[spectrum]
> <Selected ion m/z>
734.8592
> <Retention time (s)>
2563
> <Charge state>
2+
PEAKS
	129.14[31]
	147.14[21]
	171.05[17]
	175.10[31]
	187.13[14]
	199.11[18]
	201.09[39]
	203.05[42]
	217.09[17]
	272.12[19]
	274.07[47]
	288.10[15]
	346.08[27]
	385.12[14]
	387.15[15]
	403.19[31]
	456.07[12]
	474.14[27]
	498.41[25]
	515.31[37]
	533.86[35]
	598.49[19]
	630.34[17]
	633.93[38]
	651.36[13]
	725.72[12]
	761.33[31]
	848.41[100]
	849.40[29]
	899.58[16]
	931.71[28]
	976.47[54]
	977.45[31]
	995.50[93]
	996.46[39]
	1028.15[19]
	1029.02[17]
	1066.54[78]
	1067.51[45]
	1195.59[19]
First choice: SDAEAFSMDKVLR
Match confidence: 99%
PTMs: none
Chemical formula: C62H101N17O22S
Monoisotopic mass: 1467.7028 Da
Mass error: +0.7 ppm
Intensity explained: 69%
Cleavages seen: 11 of 12
Order taken from the database: S1-D2
Ions assigned: y1 (175.10); y2 (288.10); y3 (387.15); y4 (515.31); y5 (630.34); y6 (761.33); y7 (848.41); y8 (995.50); y8²⁺ (498.41); y9 (1066.54); y9²⁺ (533.86); y10 (1195.59); y10²⁺ (598.49); y11²⁺ (633.93); b2 (203.05); b3 (274.07); b4 (403.19); b5 (474.14); b4-H2O (385.12); b5-H2O (456.07); precursor-H2O²⁺ (725.72); y7 13C (849.40); y8 13C (996.46); y9 13C (1067.51)

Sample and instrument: Digestion: trypsin. Setup: Orbitrap Fusion, HCD. Expect fragment mass errors of up to 0.5 m/z.